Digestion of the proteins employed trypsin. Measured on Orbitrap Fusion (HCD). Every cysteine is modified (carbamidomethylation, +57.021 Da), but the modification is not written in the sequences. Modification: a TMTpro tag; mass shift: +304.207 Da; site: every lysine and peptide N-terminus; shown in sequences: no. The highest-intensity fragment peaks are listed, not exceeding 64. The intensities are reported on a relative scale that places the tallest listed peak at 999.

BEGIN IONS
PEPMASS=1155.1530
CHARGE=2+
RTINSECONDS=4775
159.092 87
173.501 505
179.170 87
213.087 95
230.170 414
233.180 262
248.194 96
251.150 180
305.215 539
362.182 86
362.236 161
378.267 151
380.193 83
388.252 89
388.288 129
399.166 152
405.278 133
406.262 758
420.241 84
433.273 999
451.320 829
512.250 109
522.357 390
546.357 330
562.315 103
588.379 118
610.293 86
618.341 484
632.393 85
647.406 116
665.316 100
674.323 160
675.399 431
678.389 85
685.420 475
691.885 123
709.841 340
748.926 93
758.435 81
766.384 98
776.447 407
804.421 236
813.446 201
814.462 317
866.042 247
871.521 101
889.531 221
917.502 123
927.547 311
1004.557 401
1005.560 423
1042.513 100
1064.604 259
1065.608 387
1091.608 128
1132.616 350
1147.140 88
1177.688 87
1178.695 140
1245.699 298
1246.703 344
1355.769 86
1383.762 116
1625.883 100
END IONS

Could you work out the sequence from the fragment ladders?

The precursor sits at m/z 1155.1530 with charge 2+, so the neutral mass is 2308.291 Da.

Start at 19.018 (water plus a proton) and follow the y series from the C-terminus:
y1 451.320: +432.302 = K(+304.21)
y2 522.357: +71.037 = A
y3 685.420: +163.063 = Y
y4 814.462: +129.042 = E
y5 927.547: +113.085 = L/I
y6 1064.604: +137.057 = H
y7 1177.688: +113.084 = L/I
From the end of the y ladder to the whole peptide (MH+): 1131.61 = an unread stretch

Here is the b series, read from the N-terminus and starting from a proton (1.007):
b1 433.273: +432.266 = Q with the terminal +304.21
b2 546.357: +113.084 = L/I
b3 675.399: +129.042 = E
b4 776.447: +101.048 = T
b5 889.531: +113.084 = L/I
b6 1004.557: +115.026 = D
b7 1132.616: +128.059 = Q
b8 1245.699: +113.083 = L/I

It matches QLETIDQLHLEYAK, which is 2308.292 Da by calculation. Note that the steps do not separate L from I.

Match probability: 99%
Fragment matches: [(251.150, "int LH"), (305.215, "cleaved tag"), (362.182, "int HLE-H2O"), (380.193, "int HLE"), (405.278, "a1"), (433.273, "b1"), (451.320, "y1"), (522.357, "y2"), (546.357, "b2"), (647.406, "a3"), (675.399, "b3"), (685.420, "y3"), (691.885, "b9^2"), (758.435, "b4-H2O"), (776.447, "b4"), (814.462, "y4"), (871.521, "b5-H2O"), (889.531, "b5"), (927.547, "y5"), (1004.557, "b6"), (1005.560, "b6 M+1"), (1064.604, "y6"), (1132.616, "b7"), (1177.688, "y7"), (1245.699, "b8"), (1246.703, "b8 M+1")]